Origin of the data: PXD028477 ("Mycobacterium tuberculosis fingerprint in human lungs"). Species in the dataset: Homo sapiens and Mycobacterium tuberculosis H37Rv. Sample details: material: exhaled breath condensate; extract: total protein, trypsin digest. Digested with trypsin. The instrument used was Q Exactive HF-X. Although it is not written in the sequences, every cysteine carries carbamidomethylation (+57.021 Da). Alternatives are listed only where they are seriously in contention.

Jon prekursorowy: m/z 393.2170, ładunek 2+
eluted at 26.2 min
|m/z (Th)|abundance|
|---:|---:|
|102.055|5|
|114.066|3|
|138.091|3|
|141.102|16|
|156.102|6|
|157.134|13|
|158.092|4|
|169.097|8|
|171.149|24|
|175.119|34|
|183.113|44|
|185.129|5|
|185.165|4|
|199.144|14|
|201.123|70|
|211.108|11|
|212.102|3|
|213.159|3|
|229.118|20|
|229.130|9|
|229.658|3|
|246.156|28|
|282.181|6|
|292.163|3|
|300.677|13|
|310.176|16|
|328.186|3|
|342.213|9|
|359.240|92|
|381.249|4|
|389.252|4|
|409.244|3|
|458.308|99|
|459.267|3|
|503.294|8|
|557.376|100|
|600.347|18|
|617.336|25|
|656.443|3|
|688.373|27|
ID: PAGTGINR - strong
Chemical formula: C32H56N12O11
Theoretical neutral mass: 784.4192 Da
Precursor mass error: +0.4 ppm
Explained intensity: 15%
From protein: DNA-directed RNA polymerase subunit beta' (rpoC, P9WGY7)
Residues: 1259-1266
Neutral mass: 784.419 Da
Termini: one end was not made by the enzyme
Order not shown by the fragments: G3-T4, G5-N7
Peak identities:
175.119 y1
459.267 y4
617.336 y6
688.373 y7
169.097 b2
158.092 y1-NH3
141.102 a2